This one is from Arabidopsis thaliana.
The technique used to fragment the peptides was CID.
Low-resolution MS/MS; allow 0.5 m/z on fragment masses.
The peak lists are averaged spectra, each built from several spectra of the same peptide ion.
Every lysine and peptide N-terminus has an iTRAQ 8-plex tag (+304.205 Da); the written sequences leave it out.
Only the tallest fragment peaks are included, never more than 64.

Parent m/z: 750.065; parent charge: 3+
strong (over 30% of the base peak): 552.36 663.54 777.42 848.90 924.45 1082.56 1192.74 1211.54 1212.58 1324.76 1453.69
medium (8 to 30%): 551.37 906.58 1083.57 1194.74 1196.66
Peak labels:
552.36,y2
924.45,y6
1082.56,b7
1211.54,b8
1324.76,b9
1453.69,b10
848.90,b13^2
777.42,y5-H2O
1083.57,b7 13C
1212.58,b8 13C
Top hit: LGELDSYEIEGGETK
Probability: 90%
Bond coverage: 5 of 14; Source protein: ATP synthase subunit gamma, mitochondrial (ATPC, Q96250); Species: Arabidopsis thaliana; Order not fixed by the main ion series: L1-Y7, G11-E13, T14-K15